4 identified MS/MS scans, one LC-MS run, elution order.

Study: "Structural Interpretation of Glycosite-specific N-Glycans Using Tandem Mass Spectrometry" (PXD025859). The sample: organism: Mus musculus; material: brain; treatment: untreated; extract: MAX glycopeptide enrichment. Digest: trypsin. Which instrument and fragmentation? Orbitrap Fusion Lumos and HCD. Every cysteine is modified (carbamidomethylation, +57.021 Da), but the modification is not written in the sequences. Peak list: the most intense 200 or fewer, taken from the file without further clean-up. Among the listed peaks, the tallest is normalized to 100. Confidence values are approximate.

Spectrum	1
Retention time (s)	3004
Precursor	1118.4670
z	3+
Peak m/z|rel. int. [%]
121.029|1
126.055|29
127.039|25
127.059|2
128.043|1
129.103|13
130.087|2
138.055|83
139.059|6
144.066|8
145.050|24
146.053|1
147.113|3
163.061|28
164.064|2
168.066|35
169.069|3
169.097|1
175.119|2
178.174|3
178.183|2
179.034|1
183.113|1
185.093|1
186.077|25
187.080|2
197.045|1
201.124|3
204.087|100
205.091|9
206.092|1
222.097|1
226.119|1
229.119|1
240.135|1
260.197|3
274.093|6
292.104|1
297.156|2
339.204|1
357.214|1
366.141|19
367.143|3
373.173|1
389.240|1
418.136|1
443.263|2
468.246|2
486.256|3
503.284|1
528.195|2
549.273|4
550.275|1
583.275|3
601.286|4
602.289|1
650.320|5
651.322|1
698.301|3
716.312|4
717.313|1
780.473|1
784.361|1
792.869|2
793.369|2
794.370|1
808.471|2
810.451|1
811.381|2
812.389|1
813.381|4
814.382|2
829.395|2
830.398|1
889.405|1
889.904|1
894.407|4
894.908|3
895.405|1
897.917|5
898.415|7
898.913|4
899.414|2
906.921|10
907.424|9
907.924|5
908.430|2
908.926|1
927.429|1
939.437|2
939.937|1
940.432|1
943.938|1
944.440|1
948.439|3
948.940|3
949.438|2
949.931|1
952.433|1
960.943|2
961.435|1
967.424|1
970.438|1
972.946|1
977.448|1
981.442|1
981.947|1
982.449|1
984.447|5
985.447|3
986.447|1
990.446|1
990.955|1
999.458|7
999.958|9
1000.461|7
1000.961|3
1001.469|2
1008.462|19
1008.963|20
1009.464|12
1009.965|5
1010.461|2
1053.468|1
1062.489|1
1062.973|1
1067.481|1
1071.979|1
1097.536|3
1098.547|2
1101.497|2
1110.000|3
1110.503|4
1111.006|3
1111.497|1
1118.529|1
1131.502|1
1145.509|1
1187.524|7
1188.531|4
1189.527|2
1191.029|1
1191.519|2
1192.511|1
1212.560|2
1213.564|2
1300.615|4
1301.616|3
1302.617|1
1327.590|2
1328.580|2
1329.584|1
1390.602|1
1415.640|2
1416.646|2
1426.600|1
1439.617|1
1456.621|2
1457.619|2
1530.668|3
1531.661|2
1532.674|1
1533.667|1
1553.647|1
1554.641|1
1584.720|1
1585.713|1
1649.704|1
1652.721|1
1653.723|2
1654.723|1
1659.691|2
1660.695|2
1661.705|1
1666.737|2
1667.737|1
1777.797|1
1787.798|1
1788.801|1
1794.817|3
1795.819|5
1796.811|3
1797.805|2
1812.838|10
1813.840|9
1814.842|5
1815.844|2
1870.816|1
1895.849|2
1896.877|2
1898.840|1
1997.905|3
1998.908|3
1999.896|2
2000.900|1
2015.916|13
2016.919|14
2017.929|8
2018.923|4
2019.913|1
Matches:
  EVKEDDIGNYTCELK with an N-glycan of about 1541 Da, composition not settled: highly likely
Fragment matches: {"147.113": "y_1", "260.197": "y_2", "389.240": "y_3", "549.273": "y_4", "650.320": "y_5", "813.381": "y_6", "984.447": "y_8", "1097.536": "y_9", "1212.560": "y_10", "1327.590": "y_11", "1456.621": "y_12", "1584.720": "y_13", "792.869": "y_13^2+", "486.256": "b_4", "601.286": "b_5", "716.312": "b_6", "829.395": "b_7", "1553.647": "b_13", "1666.737": "b_14", "129.103": "y_1-18", "130.087": "y_1-17", "1439.617": "y_12-17", "339.204": "b_3-18", "468.246": "b_4-18", "583.275": "b_5-18", "698.301": "b_6-18", "811.381": "b_7-18", "1649.704": "b_14-17", "201.124": "a_2", "138.055": "HexNAc fragment oxonium", "144.066": "HexNAc fragment oxonium", "168.066": "HexNAc-2H2O oxonium", "186.077": "HexNAc-H2O oxonium", "204.087": "HexNAc oxonium", "366.141": "HexHexNAc oxonium", "528.195": "Hex2HexNAc oxonium", "906.921": "Y0^2+", "1008.462": "Y1^2+", "1110.000": "Y2^2+", "1191.029": "Y3^2+", "1812.838": "Y0", "2015.916": "Y1", "229.119": "int. DI", "357.214": "int. VKE", "373.173": "int. KED", "139.059": "HexNAc fragment oxonium iso1", "169.069": "HexNAc-2H2O oxonium iso1", "187.080": "HexNAc-H2O oxonium iso1", "205.091": "HexNAc oxonium iso1", "206.092": "HexNAc oxonium iso2", "367.143": "HexHexNAc oxonium iso1", "550.275": "y_4 iso1", "602.289": "b_5 iso1", "651.322": "y_5 iso1", "717.313": "b_6 iso1", "793.369": "y_13^2+ iso1", "812.389": "b_7-18 iso1", "814.382": "y_6 iso1", "830.398": "b_7 iso1", "907.424": "Y0^2+ iso1", "907.924": "Y0^2+ iso2", "908.430": "Y0^2+ iso3", "985.447": "y_8 iso1", "986.447": "y_8 iso2", "1008.963": "Y1^2+ iso1", "1009.464": "Y1^2+ iso2", "1009.965": "Y1^2+ iso3", "1098.547": "y_9 iso1", "1110.503": "Y2^2+ iso1", "1111.006": "Y2^2+ iso2", "1213.564": "y_10 iso1", "1457.619": "y_12 iso1", "1554.641": "b_13 iso1", "1585.713": "y_13 iso1", "1667.737": "b_14 iso1", "1813.840": "Y0 iso1", "1814.842": "Y0 iso2", "1815.844": "Y0 iso3", "2016.919": "Y1 iso1", "2017.929": "Y1 iso2", "2018.923": "Y1 iso3"}

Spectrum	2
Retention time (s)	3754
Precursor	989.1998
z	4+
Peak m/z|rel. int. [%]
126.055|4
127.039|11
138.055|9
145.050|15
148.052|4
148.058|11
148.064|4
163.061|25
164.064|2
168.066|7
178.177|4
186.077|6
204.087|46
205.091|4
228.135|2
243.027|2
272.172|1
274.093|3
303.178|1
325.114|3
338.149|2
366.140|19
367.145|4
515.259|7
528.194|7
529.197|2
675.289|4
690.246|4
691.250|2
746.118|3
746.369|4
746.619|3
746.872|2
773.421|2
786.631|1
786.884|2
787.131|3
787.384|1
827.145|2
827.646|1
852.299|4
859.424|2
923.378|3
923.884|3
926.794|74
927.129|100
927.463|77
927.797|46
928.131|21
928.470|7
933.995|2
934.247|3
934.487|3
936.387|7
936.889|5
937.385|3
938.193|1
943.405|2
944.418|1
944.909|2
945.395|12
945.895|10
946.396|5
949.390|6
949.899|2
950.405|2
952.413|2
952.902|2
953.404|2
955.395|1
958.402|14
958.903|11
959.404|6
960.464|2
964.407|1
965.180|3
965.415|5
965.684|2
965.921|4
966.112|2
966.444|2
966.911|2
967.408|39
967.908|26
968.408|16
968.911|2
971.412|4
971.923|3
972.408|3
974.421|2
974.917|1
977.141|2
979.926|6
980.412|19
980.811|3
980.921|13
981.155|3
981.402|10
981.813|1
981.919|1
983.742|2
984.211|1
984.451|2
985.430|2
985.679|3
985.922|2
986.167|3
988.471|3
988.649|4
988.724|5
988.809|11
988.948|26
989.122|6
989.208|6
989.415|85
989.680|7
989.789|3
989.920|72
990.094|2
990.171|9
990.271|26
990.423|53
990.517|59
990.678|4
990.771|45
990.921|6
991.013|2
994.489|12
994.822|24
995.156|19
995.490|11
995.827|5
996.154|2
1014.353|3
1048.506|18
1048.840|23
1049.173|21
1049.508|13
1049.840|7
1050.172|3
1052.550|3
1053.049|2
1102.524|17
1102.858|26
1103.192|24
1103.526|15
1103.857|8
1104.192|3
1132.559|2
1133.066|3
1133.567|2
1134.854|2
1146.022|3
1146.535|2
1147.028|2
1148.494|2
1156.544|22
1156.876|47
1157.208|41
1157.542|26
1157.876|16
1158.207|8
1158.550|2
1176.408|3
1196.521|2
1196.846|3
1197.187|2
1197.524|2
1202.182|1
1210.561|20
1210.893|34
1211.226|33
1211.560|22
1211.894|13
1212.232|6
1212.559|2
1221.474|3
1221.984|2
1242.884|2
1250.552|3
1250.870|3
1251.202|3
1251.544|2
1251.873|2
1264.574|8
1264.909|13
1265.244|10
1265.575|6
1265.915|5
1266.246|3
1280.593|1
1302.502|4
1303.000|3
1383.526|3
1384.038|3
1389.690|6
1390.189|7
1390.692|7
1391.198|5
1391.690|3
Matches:
  VQLENQVHGVHFN(HexNAc2Hex6)ITAICPDGAR: highly likely
Chemical formula: C163H261N37O74S; From protein: Integrin beta-8 (Itgb8, Q0VBD0); Residues: 390-412
Fragment matches: {"303.178": "y_3", "515.259": "y_5", "675.289": "y_6", "338.149": "y_6^2+", "960.464": "y_9", "228.135": "b_2", "138.055": "HexNAc fragment oxonium", "168.066": "HexNAc-2H2O oxonium", "186.077": "HexNAc-H2O oxonium", "204.087": "HexNAc oxonium", "366.140": "HexHexNAc oxonium", "528.194": "Hex2HexNAc oxonium", "746.118": "Y2^4+", "786.631": "Y3^4+", "827.145": "Y4^4+", "926.794": "Y1^3+", "994.489": "Y2^3+", "1048.506": "Y3^3+", "1102.524": "Y4^3+", "1389.690": "Y1^2+", "205.091": "HexNAc oxonium iso1", "367.145": "HexHexNAc oxonium iso1", "529.197": "Hex2HexNAc oxonium iso1", "746.369": "Y2^4+ iso1", "746.619": "Y2^4+ iso2", "746.872": "Y2^4+ iso3", "786.884": "Y3^4+ iso1", "787.131": "Y3^4+ iso2", "787.384": "Y3^4+ iso3", "927.129": "Y1^3+ iso1", "927.463": "Y1^3+ iso2", "927.797": "Y1^3+ iso3", "994.822": "Y2^3+ iso1", "995.156": "Y2^3+ iso2", "995.490": "Y2^3+ iso3", "1048.840": "Y3^3+ iso1", "1049.173": "Y3^3+ iso2", "1049.508": "Y3^3+ iso3", "1102.858": "Y4^3+ iso1", "1103.192": "Y4^3+ iso2", "1103.526": "Y4^3+ iso3", "1390.189": "Y1^2+ iso1", "1390.692": "Y1^2+ iso2", "1391.198": "Y1^2+ iso3"}

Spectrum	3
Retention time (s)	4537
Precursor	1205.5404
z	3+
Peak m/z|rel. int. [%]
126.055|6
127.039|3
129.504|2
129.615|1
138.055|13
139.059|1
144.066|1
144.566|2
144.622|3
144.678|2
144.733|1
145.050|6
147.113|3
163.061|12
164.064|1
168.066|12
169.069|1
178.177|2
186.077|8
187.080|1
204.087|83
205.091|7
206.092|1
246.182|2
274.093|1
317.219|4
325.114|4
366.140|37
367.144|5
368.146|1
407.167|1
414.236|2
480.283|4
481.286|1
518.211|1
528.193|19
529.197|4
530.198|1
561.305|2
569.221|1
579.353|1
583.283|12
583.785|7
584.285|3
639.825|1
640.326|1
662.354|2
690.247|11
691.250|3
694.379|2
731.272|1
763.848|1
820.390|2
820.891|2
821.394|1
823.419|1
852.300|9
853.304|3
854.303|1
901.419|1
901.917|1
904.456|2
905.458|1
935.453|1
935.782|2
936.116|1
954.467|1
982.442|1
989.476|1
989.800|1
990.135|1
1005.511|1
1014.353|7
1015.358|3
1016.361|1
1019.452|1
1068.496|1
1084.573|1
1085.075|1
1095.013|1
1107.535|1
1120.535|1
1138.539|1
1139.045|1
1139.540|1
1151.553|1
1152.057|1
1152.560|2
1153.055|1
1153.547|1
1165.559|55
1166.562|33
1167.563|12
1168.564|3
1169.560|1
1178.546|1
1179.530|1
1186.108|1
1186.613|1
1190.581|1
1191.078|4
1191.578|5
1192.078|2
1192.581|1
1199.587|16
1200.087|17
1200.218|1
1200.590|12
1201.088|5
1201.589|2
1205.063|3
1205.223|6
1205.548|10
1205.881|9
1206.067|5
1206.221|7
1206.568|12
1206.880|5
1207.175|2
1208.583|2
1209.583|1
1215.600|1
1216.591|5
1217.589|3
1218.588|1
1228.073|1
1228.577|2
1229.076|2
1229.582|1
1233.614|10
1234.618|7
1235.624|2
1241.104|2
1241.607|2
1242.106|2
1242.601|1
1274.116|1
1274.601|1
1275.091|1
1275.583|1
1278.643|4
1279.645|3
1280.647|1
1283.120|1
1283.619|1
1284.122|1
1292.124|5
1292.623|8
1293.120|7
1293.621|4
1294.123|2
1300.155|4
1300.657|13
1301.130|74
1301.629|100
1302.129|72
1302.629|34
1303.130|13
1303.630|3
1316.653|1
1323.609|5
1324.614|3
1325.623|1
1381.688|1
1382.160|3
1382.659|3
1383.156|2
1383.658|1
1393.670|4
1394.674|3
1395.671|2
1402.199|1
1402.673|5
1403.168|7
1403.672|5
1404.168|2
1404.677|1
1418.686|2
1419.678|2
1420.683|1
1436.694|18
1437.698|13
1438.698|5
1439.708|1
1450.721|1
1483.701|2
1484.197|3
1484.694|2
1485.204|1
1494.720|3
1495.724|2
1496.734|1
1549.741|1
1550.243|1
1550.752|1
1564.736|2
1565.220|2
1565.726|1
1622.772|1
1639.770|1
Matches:
  ATQLFTN(HexNAc2Hex5)QTDIPNMEDVYAVK: highly likely
Chemical formula: C151H240N28O71S
Fragment matches: {"147.113": "y_1", "246.182": "y_2", "317.219": "y_3", "480.283": "y_4", "579.353": "y_5", "694.379": "y_6", "823.419": "y_7", "954.467": "y_8", "1165.559": "y_10", "583.283": "y_10^2+", "1278.643": "y_11", "639.825": "y_11^2+", "1393.670": "y_12", "1494.720": "y_13", "1622.772": "y_14", "414.236": "b_4", "561.305": "b_5", "662.354": "b_6", "904.456": "b_8", "1120.535": "b_10", "1233.614": "b_11", "1215.600": "b_11-18", "1216.591": "b_11-17", "138.055": "HexNAc fragment oxonium", "144.066": "HexNAc fragment oxonium", "168.066": "HexNAc-2H2O oxonium", "186.077": "HexNAc-H2O oxonium", "204.087": "HexNAc oxonium", "366.140": "HexHexNAc oxonium", "528.193": "Hex2HexNAc oxonium", "935.453": "Y2^3+", "1199.587": "Y0^2+", "1301.130": "Y1^2+", "1402.673": "Y2^2+", "1483.701": "Y3^2+", "139.059": "HexNAc fragment oxonium iso1", "169.069": "HexNAc-2H2O oxonium iso1", "187.080": "HexNAc-H2O oxonium iso1", "205.091": "HexNAc oxonium iso1", "206.092": "HexNAc oxonium iso2", "367.144": "HexHexNAc oxonium iso1", "368.146": "HexHexNAc oxonium iso2", "481.286": "y_4 iso1", "529.197": "Hex2HexNAc oxonium iso1", "530.198": "Hex2HexNAc oxonium iso2", "583.785": "y_10^2+ iso1", "584.285": "y_10^2+ iso2", "640.326": "y_11^2+ iso1", "905.458": "b_8 iso1", "935.782": "Y2^3+ iso1", "936.116": "Y2^3+ iso2", "1166.562": "y_10 iso1", "1167.563": "y_10 iso2", "1168.564": "y_10 iso3", "1200.087": "Y0^2+ iso1", "1200.590": "Y0^2+ iso2", "1201.088": "Y0^2+ iso3", "1217.589": "b_11-17 iso1", "1218.588": "b_11-17 iso2", "1234.618": "b_11 iso1", "1235.624": "b_11 iso2", "1279.645": "y_11 iso1", "1280.647": "y_11 iso2", "1301.629": "Y1^2+ iso1", "1302.129": "Y1^2+ iso2", "1302.629": "Y1^2+ iso3", "1394.674": "y_12 iso1", "1395.671": "y_12 iso2", "1403.168": "Y2^2+ iso1", "1403.672": "Y2^2+ iso2", "1404.168": "Y2^2+ iso3", "1484.197": "Y3^2+ iso1", "1484.694": "Y3^2+ iso2", "1485.204": "Y3^2+ iso3", "1495.724": "y_13 iso1", "1496.734": "y_13 iso2"}

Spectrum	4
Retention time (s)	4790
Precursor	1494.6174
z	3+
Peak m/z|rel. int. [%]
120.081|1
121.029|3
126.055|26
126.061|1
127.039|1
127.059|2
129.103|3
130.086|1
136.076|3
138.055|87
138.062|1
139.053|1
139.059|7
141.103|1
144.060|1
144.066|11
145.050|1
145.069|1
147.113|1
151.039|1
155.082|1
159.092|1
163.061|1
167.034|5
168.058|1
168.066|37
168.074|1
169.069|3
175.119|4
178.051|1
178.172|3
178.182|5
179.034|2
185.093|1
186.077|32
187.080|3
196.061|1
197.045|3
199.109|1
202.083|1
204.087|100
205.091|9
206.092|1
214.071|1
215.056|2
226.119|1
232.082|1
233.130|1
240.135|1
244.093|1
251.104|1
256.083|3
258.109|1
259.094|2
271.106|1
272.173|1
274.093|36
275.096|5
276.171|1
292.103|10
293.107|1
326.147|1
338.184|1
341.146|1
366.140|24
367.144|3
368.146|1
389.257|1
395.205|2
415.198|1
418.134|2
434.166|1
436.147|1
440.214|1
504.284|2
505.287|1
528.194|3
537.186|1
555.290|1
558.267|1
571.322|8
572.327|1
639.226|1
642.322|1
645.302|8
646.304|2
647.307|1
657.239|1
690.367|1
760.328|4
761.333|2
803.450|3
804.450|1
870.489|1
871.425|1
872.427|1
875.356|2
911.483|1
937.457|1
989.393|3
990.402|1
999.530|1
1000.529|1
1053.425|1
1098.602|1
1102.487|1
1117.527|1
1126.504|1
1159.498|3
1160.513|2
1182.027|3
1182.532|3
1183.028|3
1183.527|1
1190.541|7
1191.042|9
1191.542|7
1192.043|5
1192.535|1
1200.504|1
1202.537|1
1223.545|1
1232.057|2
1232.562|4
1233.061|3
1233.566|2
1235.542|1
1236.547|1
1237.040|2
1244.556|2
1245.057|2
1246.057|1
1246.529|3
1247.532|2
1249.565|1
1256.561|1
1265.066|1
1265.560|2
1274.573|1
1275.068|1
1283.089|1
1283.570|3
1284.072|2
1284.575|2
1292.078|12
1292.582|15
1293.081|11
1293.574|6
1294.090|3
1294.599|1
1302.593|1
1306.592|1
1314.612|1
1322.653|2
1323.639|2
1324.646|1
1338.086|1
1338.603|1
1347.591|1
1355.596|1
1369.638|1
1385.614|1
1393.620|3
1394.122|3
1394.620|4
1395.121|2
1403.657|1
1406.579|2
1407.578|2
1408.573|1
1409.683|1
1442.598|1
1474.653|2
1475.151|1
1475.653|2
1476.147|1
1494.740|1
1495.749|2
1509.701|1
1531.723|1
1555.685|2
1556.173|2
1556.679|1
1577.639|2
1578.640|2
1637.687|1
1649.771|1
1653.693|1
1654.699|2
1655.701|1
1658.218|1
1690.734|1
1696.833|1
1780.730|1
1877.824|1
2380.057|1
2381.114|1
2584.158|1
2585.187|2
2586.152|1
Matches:
  FKLDWLGNCSGLNDDSYGYR, glycosylated (about 2102 Da of glycan, composition uncertain): highly likely
Fragment matches: {"175.119": "y_1", "395.205": "y_3", "645.302": "y_5", "760.328": "y_6", "875.356": "y_7", "989.393": "y_8", "1159.498": "y_10", "1246.529": "y_11", "1406.579": "y_12", "1577.639": "y_14", "276.171": "b_2", "504.284": "b_4", "690.367": "b_5", "803.450": "b_6", "138.055": "HexNAc fragment oxonium", "144.066": "HexNAc fragment oxonium", "168.066": "HexNAc-2H2O oxonium", "186.077": "HexNAc-H2O oxonium", "204.087": "HexNAc oxonium", "366.140": "HexHexNAc oxonium", "528.194": "Hex2HexNAc oxonium", "1190.541": "Y0^2+", "1292.078": "Y1^2+", "1393.620": "Y2^2+", "1474.653": "Y3^2+", "1555.685": "Y4^2+", "2380.057": "Y0", "251.104": "int. SY", "415.198": "int. LDW", "120.081": "imm(F)", "136.076": "imm(Y)", "159.092": "imm(W)", "139.059": "HexNAc fragment oxonium iso1", "145.069": "HexNAc fragment oxonium iso1", "169.069": "HexNAc-2H2O oxonium iso1", "187.080": "HexNAc-H2O oxonium iso1", "205.091": "HexNAc oxonium iso1", "206.092": "HexNAc oxonium iso2", "367.144": "HexHexNAc oxonium iso1", "368.146": "HexHexNAc oxonium iso2", "505.287": "b_4 iso1", "646.304": "y_5 iso1", "647.307": "y_5 iso2", "761.333": "y_6 iso1", "804.450": "b_6 iso1", "990.402": "y_8 iso1", "1191.042": "Y0^2+ iso1", "1191.542": "Y0^2+ iso2", "1192.043": "Y0^2+ iso3", "1247.532": "y_11 iso1", "1292.582": "Y1^2+ iso1", "1293.081": "Y1^2+ iso2", "1293.574": "Y1^2+ iso3", "1394.122": "Y2^2+ iso1", "1394.620": "Y2^2+ iso2", "1395.121": "Y2^2+ iso3", "1407.578": "y_12 iso1", "1408.573": "y_12 iso2", "1475.151": "Y3^2+ iso1", "1475.653": "Y3^2+ iso2", "1476.147": "Y3^2+ iso3", "1556.173": "Y4^2+ iso1", "1556.679": "Y4^2+ iso2", "1578.640": "y_14 iso1"}